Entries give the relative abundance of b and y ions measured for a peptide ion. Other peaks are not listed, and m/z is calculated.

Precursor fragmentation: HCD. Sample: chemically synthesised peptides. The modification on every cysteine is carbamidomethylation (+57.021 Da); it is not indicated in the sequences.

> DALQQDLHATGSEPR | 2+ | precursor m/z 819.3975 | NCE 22
175.119, 5 [y1]
187.071, 6 [b2]
272.172, 100 [y2]
300.155, 15 [b3]
401.214, 11 [y3]
428.214, 19 [b4]
488.246, 7 [y4]
541.765, 5 [y10²⁺]
545.268, 36 [y5]
556.273, 13 [b5]
605.794, 17 [y11²⁺]
646.315, 51 [y6]
669.823, 55 [y12²⁺]
671.299, 23 [b6]
717.353, 63 [y7]
726.365, 51 [y13²⁺]
761.884, 79 [y14²⁺]
784.384, 22 [b7]
854.411, 74 [y8]
921.442, 44 [b8]
967.496, 37 [y9]
992.480, 51 [b9]
1082.522, 24 [y10]
1093.527, 23 [b10]
1366.623, 69 [b13]

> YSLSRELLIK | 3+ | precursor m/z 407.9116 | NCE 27
147.113, 16 [y1]
251.103, 6 [b2]
260.197, 8 [y2]
373.281, 1 [y3]
429.774, 10 [y7²⁺]
486.316, 40 [y8²⁺]
529.832, 100 [y9²⁺]
615.408, 3 [y5]
858.541, 2 [y7]
962.531, 3 [b8]

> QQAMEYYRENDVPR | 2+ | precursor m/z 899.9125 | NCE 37
175.119, 41 [y1]
257.124, 24 [b2]
272.172, 42 [y2]
328.162, 15 [b3]
371.240, 100 [y3]
600.310, 9 [y5]
606.294, 9 [y9²⁺]
729.353, 10 [y6]
1428.585, 71 [b11]

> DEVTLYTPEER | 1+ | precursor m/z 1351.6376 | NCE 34
175.119, 100 [y1]
245.077, 19 [b2]
304.162, 92 [y2]
344.145, 19 [b3]
445.193, 41 [b4]
530.257, 58 [y4]
558.277, 19 [b5]
631.305, 21 [y5]
721.340, 12 [b6]
794.368, 15 [y6]
822.388, 10 [b7]
907.452, 11 [y7]
1008.500, 5 [y8]
1107.568, 39 [y9]
1236.611, 93 [y10]

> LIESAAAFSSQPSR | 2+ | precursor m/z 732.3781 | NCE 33
175.119, 71 [y1]
227.175, 54 [b2]
359.204, 34 [y3]
661.326, 43 [y6]
808.395, 87 [y7]
879.432, 61 [y8]
950.469, 100 [y9]
1021.506, 52 [y10]
1108.538, 50 [y11]
1237.581, 58 [y12]